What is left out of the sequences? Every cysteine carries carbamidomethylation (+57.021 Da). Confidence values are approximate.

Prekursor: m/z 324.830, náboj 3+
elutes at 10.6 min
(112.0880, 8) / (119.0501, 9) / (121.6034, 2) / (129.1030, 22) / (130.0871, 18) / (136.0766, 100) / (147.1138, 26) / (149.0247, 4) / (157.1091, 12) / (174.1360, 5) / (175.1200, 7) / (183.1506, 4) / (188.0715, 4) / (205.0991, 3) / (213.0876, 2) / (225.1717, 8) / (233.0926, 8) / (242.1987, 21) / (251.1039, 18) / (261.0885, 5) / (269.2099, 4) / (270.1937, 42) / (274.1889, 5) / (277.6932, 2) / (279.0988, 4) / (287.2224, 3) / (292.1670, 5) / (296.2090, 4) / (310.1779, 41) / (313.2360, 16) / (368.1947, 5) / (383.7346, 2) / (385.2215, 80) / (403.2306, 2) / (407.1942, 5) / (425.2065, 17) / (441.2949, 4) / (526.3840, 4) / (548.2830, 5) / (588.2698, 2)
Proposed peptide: RLDYDYK (90%)
Formula: C44H65N11O14 | Monoisotopic mass: 971.4712 Da | Share of listed intensity explained: 78% | Bonds covered: 5 of 6 | Protein match: Endophilin-A3 (SH3GL3, Q99963) | Location: 165-171 | Measured neutral mass: 971.468 Da | Order not fixed by the main ion series: R1-L2
Interpreted peaks: {"112.0880": "imm. R-NH3", "129.1030": "y1-H2O", "130.0871": "y1-NH3", "136.0766": "imm. Y", "147.1138": "y1", "242.1987": "a2", "251.1039": "int. DY-CO", "270.1937": "b2", "279.0988": "int. DY", "292.1670": "y2-H2O", "310.1779": "y2", "368.1947": "b3-NH3", "385.2215": "b3", "407.1942": "y3-H2O", "425.2065": "y3", "548.2830": "b4", "588.2698": "y4"}

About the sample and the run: The sample material stems from Homo sapiens. The peptides come from proteins digested with trypsin. The peptide ions were fragmented by HCD.